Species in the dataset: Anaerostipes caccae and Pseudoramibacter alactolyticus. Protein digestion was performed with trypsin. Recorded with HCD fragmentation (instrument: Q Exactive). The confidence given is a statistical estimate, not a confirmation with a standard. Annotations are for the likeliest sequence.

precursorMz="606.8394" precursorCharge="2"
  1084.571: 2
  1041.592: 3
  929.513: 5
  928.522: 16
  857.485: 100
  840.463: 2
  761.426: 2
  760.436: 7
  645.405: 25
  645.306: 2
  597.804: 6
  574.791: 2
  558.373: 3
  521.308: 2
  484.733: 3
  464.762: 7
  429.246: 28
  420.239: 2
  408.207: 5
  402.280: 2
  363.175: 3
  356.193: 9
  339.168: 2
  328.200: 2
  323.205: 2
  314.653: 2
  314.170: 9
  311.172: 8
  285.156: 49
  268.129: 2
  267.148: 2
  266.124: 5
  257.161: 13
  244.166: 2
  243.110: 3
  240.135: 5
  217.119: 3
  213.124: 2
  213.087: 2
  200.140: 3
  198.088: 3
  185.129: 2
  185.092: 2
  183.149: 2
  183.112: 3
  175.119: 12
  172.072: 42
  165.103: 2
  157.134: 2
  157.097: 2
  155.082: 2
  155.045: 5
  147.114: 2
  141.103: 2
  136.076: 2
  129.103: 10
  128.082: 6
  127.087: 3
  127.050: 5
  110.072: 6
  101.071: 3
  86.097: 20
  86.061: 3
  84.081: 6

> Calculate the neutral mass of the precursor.
1211.664 Da [(m/z − 1.00728) × 2].

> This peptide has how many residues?
The peptide is 12 residues long.

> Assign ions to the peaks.
84.081 -> imm K-NH3, 86.097 -> imm L/I, 129.103 -> internal-GV-CO, 155.045 -> b2-NH3, 157.097 -> internal-GV, 157.134 -> internal-LA-CO, 172.072 -> b2, 175.119 -> y1, 185.092 -> internal-PD-CO, 185.129 -> internal-LA, 213.087 -> internal-PD, 257.161 -> a3, 267.148 -> b3-H2O, 268.129 -> b3-NH3, 285.156 -> b3, 323.205 -> y6^2+, 328.200 -> a4, 339.168 -> b4-NH3, 356.193 -> b4, 402.280 -> y3, 420.239 -> y8-H2O^2+, 429.246 -> y8^2+, 464.762 -> y9^2+, 521.308 -> y10^2+, 558.373 -> y5, 645.405 -> y6, 760.436 -> y7, 840.463 -> y8-NH3, 857.485 -> y8, 928.522 -> y9

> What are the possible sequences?
GNLAPDSGVVKR - 99%